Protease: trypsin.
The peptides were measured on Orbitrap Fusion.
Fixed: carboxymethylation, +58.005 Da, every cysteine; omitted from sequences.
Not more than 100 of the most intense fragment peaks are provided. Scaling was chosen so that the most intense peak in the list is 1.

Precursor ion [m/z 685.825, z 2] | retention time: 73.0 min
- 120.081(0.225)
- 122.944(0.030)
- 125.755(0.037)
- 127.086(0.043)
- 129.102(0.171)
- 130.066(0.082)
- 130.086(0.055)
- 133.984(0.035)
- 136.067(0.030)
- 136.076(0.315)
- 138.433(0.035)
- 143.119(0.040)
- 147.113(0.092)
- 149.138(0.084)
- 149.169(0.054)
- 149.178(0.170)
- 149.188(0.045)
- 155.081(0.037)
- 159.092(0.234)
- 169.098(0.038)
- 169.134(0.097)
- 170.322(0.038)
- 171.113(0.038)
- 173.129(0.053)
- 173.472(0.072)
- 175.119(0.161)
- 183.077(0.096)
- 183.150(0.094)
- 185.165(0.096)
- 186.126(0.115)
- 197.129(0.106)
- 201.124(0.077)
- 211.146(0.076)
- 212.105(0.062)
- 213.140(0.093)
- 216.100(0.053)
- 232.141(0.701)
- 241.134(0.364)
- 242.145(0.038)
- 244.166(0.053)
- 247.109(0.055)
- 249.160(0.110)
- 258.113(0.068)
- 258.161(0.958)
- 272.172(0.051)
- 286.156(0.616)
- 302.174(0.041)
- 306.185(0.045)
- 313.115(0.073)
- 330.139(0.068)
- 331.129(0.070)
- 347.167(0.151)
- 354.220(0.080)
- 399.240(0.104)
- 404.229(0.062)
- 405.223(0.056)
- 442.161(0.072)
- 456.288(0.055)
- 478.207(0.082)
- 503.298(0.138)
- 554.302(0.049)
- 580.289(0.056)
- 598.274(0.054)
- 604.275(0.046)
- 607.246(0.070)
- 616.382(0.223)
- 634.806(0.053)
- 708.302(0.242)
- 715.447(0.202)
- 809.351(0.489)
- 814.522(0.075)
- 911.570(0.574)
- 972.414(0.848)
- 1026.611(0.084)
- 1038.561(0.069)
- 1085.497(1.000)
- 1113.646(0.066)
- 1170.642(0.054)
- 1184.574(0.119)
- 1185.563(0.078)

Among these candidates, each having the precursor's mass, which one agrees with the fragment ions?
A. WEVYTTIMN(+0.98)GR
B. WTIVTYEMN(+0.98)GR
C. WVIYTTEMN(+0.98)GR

Best fit: C

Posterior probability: 99%
Matched peaks: y(1) = 175.12, y(2) = 232.14, y(3) = 347.17, y(4) = 478.21, y(5) = 607.25, y(6) = 708.30, y(7) = 809.35, y(8) = 972.41, y(9) = 1085.50, y(10) = 1184.57, b(2) = 286.16, b(3) = 399.24, y(3)-17 = 330.14, a(2) = 258.16, immonium Y = 136.08, immonium W = 159.09